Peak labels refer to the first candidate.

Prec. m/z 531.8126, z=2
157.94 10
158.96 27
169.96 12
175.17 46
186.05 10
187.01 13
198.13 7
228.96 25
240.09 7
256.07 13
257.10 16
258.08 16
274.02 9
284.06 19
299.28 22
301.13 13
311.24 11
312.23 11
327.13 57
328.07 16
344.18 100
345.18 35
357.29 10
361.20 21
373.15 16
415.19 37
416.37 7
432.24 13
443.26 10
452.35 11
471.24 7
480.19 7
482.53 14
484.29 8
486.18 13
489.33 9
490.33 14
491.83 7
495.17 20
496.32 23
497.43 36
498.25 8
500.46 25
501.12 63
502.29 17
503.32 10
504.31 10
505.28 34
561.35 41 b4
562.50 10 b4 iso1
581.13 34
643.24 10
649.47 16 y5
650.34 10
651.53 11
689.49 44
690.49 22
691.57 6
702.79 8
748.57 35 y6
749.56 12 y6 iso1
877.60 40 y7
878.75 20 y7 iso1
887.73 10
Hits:
* K[Carbamidomethyl]EVFELLK | less likely
* [Carbamidomethyl]-KEVFELLK | less likely
Same sequence; the site is what is uncertain.
Measured neutral mass: 1061.611 Da

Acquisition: Taxon: Gallus gallus. Recorded for this sample: strain: Lohmann Tradition laying hens; material: egg vitelline membrane; time: 28 days storage; treatment: storage at 4 °C. The digesting enzyme was trypsin. Note that the instrument was LTQ Orbitrap Velos. Fragment m/z values are accurate only to about 0.5.